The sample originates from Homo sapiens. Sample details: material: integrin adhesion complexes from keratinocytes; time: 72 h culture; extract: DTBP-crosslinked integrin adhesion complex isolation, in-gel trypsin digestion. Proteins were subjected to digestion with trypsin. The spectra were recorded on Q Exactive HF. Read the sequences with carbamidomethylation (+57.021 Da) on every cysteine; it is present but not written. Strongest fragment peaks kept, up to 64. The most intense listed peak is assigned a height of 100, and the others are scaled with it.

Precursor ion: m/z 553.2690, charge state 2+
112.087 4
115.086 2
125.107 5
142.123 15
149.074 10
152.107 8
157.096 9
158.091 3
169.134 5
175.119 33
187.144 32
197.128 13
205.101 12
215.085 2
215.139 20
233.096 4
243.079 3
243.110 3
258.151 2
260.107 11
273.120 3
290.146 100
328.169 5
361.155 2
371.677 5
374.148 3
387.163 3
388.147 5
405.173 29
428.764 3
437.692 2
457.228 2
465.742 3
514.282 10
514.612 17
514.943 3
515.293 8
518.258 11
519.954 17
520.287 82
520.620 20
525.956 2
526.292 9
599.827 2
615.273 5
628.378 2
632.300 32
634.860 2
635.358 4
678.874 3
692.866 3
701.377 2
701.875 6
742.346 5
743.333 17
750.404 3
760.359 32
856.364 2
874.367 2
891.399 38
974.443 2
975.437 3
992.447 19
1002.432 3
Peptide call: ITMQNLN(deam)DR (tentative, 50%) / LTMQNLN(deam)DR (tentative, 50%)
The I/L forms fit the peaks equally well.
Interpreted peaks, taking the likeliest candidate: 112.087 is R-NH3 immonium, 158.091 is y1-NH3, 175.119 is y1, 187.144 is a2, 197.128 is b2-H2O, 205.101 is int TM-CO, 215.085 is int TM-H2O, 215.139 is b2, 233.096 is int TM, 243.110 is int QN, 260.107 is int MQ, 273.120 is y2-NH3, 290.146 is y2, 328.169 is b3-H2O, 361.155 is int TMQ, 371.677 is y6-H2O^2, 374.148 is int MQN, 387.163 is y3-H2O, 388.147 is y3-NH3, 405.173 is y3, 437.692 is y7-NH3^2, 518.258 is y4, 615.273 is y5-NH3, 632.300 is y5, 742.346 is y6-H2O, 743.333 is y6-NH3, 760.359 is y6, 874.367 is y7-NH3, 891.399 is y7, 974.443 is y8-H2O, 992.447 is y8